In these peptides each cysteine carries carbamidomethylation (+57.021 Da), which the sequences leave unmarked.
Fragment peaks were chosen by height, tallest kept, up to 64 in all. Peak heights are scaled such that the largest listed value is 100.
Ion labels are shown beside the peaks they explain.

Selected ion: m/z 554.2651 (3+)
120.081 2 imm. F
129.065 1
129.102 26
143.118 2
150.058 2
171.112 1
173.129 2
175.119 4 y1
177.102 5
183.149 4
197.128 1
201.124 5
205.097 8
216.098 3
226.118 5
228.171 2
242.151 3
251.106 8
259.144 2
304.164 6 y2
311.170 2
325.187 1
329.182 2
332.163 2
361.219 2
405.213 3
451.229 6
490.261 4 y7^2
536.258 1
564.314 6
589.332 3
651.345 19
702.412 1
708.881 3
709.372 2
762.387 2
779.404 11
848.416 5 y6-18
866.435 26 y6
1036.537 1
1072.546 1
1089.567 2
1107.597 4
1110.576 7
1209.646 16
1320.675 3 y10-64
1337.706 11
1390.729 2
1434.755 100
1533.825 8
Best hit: FEEEFIKMRM[+15.9949]ER
Confidence: about even
Next best: FEEEFIKM[+15.9949]RMER, about even
The site of the modification is ambiguous.
Source protein: Sorting nexin-9 (SNX9, Q9Y5X1) | Location: 319-330 | Neutral mass: 1659.773 Da

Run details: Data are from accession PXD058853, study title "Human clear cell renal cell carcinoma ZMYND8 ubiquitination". Source species: Homo sapiens. Sample conditions: strain: HEK293T; material: cell lysate immunoprecipitate; genotype: overexpression of tagged ZMYND8, ubiquitin and SPOP. The protease here was trypsin. The instrument in this experiment was LTQ Orbitrap Elite. The peak lists were processed by MaxQuant, which moves fragments of known charge to their 1+ m/z.